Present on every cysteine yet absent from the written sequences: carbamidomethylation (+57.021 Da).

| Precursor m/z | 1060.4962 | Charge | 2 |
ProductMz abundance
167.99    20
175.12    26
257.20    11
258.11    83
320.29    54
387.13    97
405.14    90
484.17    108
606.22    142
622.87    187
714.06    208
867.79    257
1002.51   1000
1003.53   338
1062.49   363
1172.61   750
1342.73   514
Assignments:
* 258.11 = b3
* 387.13 = b4-H2O
* 405.14 = b4
* 606.22 = b6
* 1002.51 = y9
* 1172.61 = y11
* 1342.73 = y13
Top candidate: (+27.99)-TGAM(+15.99)NSGDGIAVGWLGHASFK
ID confidence: very low
Neutral mass: 2118.978 Da

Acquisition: The analysed material came from Chlamydomonas reinhardtii. Recorded for this sample: material: cells, membrane-enriched pellet; treatment: control (UV-B blocked); time: 16 h; medium: High Salt Medium. Proteins were cut into peptides with trypsin. Instrument = Q Exactive HF.